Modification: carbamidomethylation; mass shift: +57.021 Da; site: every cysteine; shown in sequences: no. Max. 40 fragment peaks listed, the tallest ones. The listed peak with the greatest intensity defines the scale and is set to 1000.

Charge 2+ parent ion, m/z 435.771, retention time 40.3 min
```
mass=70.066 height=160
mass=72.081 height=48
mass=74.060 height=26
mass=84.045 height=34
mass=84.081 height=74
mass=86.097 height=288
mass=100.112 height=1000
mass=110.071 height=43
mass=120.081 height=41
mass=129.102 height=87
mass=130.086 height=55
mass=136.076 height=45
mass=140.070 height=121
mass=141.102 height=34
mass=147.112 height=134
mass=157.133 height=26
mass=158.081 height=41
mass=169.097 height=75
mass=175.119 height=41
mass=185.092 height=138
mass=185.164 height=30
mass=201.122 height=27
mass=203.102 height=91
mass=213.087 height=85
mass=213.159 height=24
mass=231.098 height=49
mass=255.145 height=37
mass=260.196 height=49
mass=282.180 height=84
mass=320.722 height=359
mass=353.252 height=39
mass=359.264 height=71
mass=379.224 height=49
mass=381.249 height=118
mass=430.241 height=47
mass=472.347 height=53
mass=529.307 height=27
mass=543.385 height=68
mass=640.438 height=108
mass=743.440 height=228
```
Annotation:
- 147.11: y_1
- 260.20: y_2
- 359.26: y_3
- 472.35: y_4
- 543.39: y_5
- 640.44: y_6
- 320.72: y_6^2
- 231.10: b_2
- 129.10: y_1-H2O
- 130.09: y_1-NH3
- 213.09: b_2-H2O
- 203.10: a_2
- 282.18: internal-PAI
- 381.25: internal-PAIV
- 70.07: immonium P
- 72.08: immonium V
- 74.06: immonium T
- 84.05: immonium E-H2O
- 84.08: immonium K-NH3
- 86.10: immonium L/I
Sequence: ETPAIVIK 0.90
PTMs: none
Formula: C40H71N9O12
Share of listed intensity explained: 49%
Backbone bonds with an ion: 6 of 7
Order taken from the database: E1-T2

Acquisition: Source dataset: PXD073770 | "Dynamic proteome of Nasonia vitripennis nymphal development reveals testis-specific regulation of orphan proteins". The specimen is from Nasonia vitripennis. The proteins underwent trypsin digestion. The instrument was Q Exactive HF.